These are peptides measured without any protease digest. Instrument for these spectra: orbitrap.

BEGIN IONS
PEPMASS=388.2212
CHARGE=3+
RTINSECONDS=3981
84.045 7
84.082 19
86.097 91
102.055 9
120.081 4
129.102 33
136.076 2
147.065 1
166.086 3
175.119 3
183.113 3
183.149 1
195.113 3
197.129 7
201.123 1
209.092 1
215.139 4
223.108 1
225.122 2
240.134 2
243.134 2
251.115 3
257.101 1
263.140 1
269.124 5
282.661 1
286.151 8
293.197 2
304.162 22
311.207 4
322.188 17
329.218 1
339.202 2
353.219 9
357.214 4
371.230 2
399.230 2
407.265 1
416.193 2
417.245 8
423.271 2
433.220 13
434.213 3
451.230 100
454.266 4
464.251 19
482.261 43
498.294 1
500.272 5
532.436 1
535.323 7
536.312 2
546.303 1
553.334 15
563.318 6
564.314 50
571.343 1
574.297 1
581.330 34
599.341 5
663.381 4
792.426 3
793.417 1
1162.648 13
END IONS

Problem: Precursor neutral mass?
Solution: From (m/z − 1.00728) × 3 we get 1161.642 Da.

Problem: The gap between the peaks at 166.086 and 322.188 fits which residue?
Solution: The observed gap, 156.102, agrees with the residue mass of arginine (R), 156.101.

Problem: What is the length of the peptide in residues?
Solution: Peptide length = 9 residues.

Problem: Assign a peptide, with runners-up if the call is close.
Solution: ELKEVIERF [firm, 99%]

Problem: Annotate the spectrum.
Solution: 84.045 (E-H2O immonium), 84.082 (K-NH3 immonium), 86.097 (L/I immonium), 102.055 (a1), 120.081 (F immonium), 166.086 (y1), 215.139 (a2), 225.122 (b2-H2O), 243.134 (b2), 282.661 (y4^2+), 286.151 (int ER), 322.188 (y2), 339.202 (int KEV-H2O), 353.219 (b3-H2O), 357.214 (int KEV), 371.230 (b3), 433.220 (y3-H2O), 451.230 (y3), 482.261 (b4-H2O), 500.272 (b4), 546.303 (y4-H2O), 564.314 (y4), 571.343 (a5), 581.330 (b5-H2O), 599.341 (b5), 663.381 (y5), 792.426 (y6), 1162.648 (prec)

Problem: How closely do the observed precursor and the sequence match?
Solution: The expected m/z is 388.2204, making the error +2.1 ppm.

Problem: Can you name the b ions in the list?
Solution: b2, b3, b4 and b5.